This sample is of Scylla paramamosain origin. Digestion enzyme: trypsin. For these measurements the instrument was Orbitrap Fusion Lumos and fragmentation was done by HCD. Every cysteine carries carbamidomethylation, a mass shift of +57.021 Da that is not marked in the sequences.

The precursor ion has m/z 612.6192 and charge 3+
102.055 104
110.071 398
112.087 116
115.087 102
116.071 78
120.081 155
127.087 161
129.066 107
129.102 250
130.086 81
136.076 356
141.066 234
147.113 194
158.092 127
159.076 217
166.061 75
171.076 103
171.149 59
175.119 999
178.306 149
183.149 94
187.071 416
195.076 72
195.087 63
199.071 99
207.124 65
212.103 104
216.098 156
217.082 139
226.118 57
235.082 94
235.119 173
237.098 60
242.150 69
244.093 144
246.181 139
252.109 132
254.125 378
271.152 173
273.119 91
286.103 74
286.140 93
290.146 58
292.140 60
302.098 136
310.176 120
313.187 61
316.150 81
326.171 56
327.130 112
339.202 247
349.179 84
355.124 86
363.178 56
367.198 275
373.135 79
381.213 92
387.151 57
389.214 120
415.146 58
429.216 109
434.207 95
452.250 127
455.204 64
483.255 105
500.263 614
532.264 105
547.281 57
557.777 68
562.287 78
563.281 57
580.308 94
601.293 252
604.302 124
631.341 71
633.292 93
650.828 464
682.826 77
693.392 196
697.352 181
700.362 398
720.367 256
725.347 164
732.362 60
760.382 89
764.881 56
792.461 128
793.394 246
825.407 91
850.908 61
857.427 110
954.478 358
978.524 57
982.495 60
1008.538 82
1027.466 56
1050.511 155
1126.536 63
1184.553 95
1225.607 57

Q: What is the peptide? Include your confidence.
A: ADGEVVSDM[Oxidation]RELEVDR (confidence 99%)

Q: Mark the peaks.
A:
Imm-E	102.055
Imm-R-NH3	112.087
y1-NH3	158.092
a2	159.076
y1	175.119
b2	187.071
a3	216.098
b3	244.093
y2-NH3	273.119
internal GEV	286.140
y2	290.146
internal DGE	302.098
b4-H2O	355.124
b4	373.135
y3	389.214
y8-CH4SO^2	500.263
y8^2	532.264
y10-CH4SO^2	601.293
y5	631.341
y10^2	633.292
y11-CH4SO^2	650.828
y11^2	682.826
y12-CH4SO^2	700.362
y12^2	732.362
y6	760.382

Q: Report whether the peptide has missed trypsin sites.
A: The peptide has 1, after R10.

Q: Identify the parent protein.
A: Alpha-2-macroglobulin (a2m, S6DEP8), residues 544 to 559.